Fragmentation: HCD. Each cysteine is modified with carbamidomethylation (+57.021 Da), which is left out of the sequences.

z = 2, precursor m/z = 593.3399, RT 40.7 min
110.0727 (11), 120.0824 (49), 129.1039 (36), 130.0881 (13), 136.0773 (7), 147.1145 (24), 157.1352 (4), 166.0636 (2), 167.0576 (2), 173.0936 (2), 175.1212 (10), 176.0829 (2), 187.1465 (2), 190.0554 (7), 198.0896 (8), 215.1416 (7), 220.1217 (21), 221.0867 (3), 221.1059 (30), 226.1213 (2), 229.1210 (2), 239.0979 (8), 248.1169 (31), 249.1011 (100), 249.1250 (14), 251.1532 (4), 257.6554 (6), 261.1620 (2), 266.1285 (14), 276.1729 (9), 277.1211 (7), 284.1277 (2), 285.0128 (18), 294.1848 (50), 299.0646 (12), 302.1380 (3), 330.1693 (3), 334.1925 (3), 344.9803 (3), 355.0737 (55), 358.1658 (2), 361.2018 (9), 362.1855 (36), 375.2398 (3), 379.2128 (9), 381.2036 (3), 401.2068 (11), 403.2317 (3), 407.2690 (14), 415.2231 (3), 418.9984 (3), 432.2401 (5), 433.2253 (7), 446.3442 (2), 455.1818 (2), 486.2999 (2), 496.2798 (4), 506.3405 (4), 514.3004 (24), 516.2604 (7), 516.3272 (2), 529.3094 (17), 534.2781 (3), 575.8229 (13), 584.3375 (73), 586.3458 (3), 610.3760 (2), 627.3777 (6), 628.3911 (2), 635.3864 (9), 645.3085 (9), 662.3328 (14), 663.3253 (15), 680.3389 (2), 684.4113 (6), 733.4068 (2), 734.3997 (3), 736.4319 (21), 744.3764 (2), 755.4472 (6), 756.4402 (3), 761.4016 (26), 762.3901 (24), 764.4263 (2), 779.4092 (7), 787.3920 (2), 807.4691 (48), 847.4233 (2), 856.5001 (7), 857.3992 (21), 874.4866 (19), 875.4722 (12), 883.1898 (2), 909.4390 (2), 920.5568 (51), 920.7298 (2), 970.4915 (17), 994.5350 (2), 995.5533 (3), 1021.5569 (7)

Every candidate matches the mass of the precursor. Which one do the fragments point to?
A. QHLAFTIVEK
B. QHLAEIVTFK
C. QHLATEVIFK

Answer: C
b and y ions matched to peaks: 7 for A, 8 for B and 13 for C.

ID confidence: 0.99
Peak identities: Imm-H at 110.0727, Imm-F at 120.0824, y1-H2O at 129.1039, y1-NH3 at 130.0881, y1 at 147.1145, AT internal at 173.0936, EV internal at 229.1210, b2-H2O at 248.1169, b2-NH3 at 249.1011, HL internal at 251.1532, IF internal at 261.1620, b2 at 266.1285, y2-H2O at 276.1729, ATE-H2O internal at 284.1277, y2 at 294.1848, ATE internal at 302.1380, TEV internal at 330.1693, b3-H2O at 361.2018, b3-NH3 at 362.1855, b3 at 379.2128, b7-H2O++ at 381.2036, ATEV internal at 401.2068, y3 at 407.2690, LATE internal at 415.2231, b4-H2O at 432.2401, b4-NH3 at 433.2253, y4 at 506.3405, y9++ at 529.3094, b5-NH3 at 534.2781, precursor-H2O++ at 584.3375, y5 at 635.3864, b6-H2O at 662.3328, b6-NH3 at 663.3253, b6 at 680.3389, y6 at 736.4319, b7-H2O at 761.4016, b7-NH3 at 762.3901, b7 at 779.4092, y7 at 807.4691, b8-H2O at 874.4866, b8-NH3 at 875.4722, y8 at 920.5568, b9-H2O at 1021.5569